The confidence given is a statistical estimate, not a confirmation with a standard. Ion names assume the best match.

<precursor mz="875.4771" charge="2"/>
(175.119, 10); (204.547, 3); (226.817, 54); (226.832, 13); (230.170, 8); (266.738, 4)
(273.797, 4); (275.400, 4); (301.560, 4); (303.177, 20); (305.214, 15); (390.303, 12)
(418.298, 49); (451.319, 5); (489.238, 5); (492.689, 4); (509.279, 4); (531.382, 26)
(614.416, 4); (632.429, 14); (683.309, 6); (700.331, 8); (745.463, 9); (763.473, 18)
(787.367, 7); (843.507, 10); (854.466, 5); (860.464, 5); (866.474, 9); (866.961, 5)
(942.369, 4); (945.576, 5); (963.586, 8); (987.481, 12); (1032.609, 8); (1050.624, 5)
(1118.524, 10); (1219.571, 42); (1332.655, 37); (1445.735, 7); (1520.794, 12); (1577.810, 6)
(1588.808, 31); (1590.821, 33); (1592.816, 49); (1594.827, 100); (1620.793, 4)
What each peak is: {"y1 +R": 175.119, "y2 +Q": 303.177, "y4 +GE": 489.238, "y6 +PN": 700.331, "y7 +S": 787.367, "y9 +IS": 987.481, "y10 +M": 1118.524, "y11 +T": 1219.571, "y12 +I": 1332.655, "b1 +(+304.21)-L": 418.298, "b2 +I": 531.382, "b3 +T": 632.429, "b4 +M": 763.473, "b6 +IS": 963.586, "b7 +S": 1050.624, "y6-17": 683.309, "b3-18": 614.416, "b4-18": 745.463, "b6-18": 945.576, "b7-18": 1032.609, "a1": 390.303, "parent-18^2+": 866.474, "parent-17^2+": 866.961, "tag ion": 305.214}
Suggested sequence: (+304.21)-LITMISSPNGEQR
Match confidence: 0.50
Other contenders: (+304.21)-LITMLSSPNGEQR [0.50]
Leucine and isoleucine cannot be told apart here.
Observed mass: 1748.940 Da

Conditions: Proteins were proteolysed with trypsin. Acquisition was done on Orbitrap Fusion Lumos.